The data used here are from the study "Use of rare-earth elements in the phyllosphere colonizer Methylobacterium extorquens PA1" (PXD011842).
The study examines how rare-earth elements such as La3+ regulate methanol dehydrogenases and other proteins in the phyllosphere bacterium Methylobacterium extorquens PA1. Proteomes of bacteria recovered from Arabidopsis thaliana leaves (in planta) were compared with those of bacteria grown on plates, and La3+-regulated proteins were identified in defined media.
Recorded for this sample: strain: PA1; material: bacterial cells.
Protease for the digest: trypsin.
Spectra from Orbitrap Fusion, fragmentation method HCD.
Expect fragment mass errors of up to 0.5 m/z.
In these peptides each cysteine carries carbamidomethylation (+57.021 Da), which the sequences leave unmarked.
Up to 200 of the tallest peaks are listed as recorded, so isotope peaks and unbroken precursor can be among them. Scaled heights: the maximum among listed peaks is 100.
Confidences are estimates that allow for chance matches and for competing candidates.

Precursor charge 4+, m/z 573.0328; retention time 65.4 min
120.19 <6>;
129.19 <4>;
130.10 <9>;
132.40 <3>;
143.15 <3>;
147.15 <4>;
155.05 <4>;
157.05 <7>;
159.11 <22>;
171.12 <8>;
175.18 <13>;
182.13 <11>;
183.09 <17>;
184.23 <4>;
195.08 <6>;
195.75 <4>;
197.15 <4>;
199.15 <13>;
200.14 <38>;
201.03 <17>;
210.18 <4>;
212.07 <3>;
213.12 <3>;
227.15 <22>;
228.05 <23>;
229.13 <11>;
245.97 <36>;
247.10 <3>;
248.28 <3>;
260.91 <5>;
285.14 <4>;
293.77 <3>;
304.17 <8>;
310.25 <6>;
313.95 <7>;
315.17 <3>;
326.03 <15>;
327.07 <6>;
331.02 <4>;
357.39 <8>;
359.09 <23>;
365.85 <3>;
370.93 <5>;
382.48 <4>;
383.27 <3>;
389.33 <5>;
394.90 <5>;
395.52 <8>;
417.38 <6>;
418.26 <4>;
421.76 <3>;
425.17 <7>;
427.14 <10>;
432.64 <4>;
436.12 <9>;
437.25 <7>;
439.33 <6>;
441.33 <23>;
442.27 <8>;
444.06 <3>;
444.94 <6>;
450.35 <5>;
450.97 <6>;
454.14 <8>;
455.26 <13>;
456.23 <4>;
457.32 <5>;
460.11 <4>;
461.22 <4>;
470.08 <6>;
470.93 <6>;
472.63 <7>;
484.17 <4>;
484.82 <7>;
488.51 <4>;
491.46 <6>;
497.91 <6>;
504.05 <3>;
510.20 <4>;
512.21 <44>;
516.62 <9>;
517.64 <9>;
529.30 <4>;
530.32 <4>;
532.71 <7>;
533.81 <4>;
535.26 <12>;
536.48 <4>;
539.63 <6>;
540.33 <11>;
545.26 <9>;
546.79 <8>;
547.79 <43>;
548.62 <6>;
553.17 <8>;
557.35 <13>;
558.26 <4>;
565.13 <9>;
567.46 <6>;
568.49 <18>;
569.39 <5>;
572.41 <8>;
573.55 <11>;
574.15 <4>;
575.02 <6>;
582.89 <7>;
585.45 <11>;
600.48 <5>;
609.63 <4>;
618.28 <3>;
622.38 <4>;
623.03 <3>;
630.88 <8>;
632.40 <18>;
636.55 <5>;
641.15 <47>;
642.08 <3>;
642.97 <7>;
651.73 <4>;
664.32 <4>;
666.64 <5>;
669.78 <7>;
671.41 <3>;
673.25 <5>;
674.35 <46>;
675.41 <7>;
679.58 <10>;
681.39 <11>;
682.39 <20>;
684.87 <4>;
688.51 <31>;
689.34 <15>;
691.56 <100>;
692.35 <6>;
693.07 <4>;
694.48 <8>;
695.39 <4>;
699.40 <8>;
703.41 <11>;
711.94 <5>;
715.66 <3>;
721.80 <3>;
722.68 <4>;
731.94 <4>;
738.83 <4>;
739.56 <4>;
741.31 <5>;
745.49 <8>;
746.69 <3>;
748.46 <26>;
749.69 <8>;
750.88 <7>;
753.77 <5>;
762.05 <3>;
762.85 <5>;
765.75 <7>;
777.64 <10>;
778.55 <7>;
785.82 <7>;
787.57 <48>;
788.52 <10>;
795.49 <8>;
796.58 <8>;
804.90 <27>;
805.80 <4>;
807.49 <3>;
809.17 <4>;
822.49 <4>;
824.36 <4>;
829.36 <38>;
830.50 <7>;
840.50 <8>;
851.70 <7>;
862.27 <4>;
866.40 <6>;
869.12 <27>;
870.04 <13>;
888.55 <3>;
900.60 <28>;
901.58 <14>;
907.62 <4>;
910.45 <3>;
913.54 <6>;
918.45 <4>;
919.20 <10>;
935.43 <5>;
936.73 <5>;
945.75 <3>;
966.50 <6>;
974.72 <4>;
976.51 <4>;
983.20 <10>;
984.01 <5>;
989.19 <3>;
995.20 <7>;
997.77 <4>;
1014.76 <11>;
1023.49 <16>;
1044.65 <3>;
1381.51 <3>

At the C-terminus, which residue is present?
It is arginine (R).

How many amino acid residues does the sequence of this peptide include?
The peptide is 19 residues long.

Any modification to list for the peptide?
None to report.

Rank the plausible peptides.
1) QVPEVELLTWAGHCEVHER	99%

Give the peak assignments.
imm(W) at 159.11; y1 at 175.18; a2 at 200.14; b2-18 at 210.18; y2 at 304.17; y3 at 441.33; y3+i at 442.27; b4 at 454.14; y8^2 at 512.21; b5-18 at 535.26; y4 at 540.33; y9^2 at 547.79; y10^2 at 641.15; b6 at 682.39; y11^2 at 691.56; b7 at 795.49; y6 at 829.36; y6+i at 830.50; y14^2 at 869.12; y7 at 966.50; y16^2 at 983.20; y8 at 1023.49

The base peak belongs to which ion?
It is y11^2 at m/z 691.56: the last 11 residues (TWAGHCEVHER), charge 2+.